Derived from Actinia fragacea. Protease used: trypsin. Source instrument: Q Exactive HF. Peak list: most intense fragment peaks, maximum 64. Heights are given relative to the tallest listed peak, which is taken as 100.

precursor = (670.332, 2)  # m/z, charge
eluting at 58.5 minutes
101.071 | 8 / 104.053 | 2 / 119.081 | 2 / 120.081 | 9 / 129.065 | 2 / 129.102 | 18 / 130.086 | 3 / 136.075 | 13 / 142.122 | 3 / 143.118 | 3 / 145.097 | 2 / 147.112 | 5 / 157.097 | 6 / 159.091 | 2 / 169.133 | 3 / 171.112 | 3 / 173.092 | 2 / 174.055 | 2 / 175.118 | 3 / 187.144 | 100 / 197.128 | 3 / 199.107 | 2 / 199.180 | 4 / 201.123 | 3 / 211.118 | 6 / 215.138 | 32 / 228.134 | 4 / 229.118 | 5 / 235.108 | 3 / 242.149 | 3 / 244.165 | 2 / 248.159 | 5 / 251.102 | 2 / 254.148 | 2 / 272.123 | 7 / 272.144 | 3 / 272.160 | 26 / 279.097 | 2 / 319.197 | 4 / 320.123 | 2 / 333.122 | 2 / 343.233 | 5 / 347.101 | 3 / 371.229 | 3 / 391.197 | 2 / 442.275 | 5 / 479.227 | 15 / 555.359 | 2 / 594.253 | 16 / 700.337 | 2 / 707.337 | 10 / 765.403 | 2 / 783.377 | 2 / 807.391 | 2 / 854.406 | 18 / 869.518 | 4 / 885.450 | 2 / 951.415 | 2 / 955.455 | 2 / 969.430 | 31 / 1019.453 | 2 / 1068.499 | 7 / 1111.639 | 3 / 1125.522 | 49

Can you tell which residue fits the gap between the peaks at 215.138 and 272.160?
With a residue mass of 57.021, glycine (G) matches the gap of 57.022.

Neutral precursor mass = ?
That works out to 1338.649 Da: (m/z − 1.00728) × 2.

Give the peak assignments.
120.081 is imm(F); 129.102 is y_1-18; 130.086 is y_1-17; 143.118 is internal-LG-28; 145.097 is internal-AT-28; 147.112 is y_1; 157.097 is internal-GV; 171.112 is internal-LG; 173.092 is internal-AT; 187.144 is a_2; 197.128 is b_2-18; 201.123 is internal-ID-28; 215.138 is b_2; 229.118 is internal-ID; 244.165 is a_3; 248.159 is y_2; 254.148 is b_3-18; 272.123 is internal-GVD; 272.160 is b_3; 319.197 is y_3; 333.122 is internal-C(+57.02)AT; 343.233 is a_4; 347.101 is internal-DC(+57.02)A; 371.229 is b_4; 479.227 is y_4; 594.253 is y_5; 707.337 is y_6; 854.406 is y_7; 951.415 is y_8-18; 969.430 is y_8; 1068.499 is y_9; 1125.522 is y_10

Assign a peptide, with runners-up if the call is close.
TLGVDFIDC(+57.02)ATK
Estimated confidence: 99%

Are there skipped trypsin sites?
There are none.

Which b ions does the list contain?
b2, b3 and b4.

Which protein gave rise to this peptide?
Carbamoyl phosphate synthase arginine-specific large chain (LOC116288266, A0A6P8H606, Actinia tenebrosa), residues 764 to 775.